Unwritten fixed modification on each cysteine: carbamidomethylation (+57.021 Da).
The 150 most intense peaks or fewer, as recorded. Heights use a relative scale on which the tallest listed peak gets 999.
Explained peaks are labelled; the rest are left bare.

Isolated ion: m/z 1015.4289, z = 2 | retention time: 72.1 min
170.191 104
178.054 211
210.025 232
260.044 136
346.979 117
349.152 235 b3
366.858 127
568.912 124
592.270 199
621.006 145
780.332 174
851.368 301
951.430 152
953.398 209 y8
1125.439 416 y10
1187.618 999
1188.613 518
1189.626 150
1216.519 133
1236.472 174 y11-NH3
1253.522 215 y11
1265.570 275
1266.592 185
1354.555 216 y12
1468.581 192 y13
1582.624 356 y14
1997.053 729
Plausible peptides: {"NSFVNNTQGDEENGFSDR": "90%"}
Modifications: none
Molecular formula: C82H120N26O35
Calculated mass: 2028.8409 Da
Mass error: +1.1 ppm
Matched intensity: 29%
Bond coverage: 7 of 17
Source protein: Rho GTPase-activating protein 5 (ARHGAP5, Q13017)
Residues the ladder does not order: N1-F3, G9-D10, E11-R18

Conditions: This one is from Homo sapiens. Recorded for this sample: strain: Huh7.5; material: hepatoma cells; treatment: transfected with eYFP-ATZ; extract: GFP-Trap pull-down of eYFP-ATZ. The protein sample was treated with trypsin for digestion. For these spectra the fragmentation method was HCD.